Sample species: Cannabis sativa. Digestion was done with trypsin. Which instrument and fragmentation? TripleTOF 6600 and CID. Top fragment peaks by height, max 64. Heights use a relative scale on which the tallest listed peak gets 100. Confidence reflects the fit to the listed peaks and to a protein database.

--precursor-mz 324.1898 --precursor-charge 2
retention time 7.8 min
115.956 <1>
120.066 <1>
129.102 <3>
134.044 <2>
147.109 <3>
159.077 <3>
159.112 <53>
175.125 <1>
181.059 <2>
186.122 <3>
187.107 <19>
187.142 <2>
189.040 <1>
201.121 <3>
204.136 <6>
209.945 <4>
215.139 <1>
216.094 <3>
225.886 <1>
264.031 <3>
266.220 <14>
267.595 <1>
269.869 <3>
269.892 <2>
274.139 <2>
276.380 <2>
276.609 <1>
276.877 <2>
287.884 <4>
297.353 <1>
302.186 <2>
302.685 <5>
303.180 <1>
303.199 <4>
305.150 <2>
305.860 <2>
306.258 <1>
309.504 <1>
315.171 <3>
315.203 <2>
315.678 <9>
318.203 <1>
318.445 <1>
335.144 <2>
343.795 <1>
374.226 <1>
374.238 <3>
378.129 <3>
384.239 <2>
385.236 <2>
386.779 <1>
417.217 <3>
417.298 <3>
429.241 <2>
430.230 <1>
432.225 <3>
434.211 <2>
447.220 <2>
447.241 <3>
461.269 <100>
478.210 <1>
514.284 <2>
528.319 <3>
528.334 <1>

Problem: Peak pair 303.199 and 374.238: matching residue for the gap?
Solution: The gap comes to 71.039. The residue that fits is alanine (A), residue mass 71.037.

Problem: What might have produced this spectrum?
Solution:
1) SVSAVGK (prob. 85%)

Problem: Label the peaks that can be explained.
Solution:
mz,ion
129.10,y_1-H2O
147.11,y_1
159.08,int. SA
159.11,a_2
186.12,y_2-H2O
187.11,b_2
204.14,y_2
274.14,b_3
303.20,y_3
315.68,precursor-NH3²⁺
374.24,y_4
461.27,y_5

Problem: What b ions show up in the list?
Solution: b2 and b3.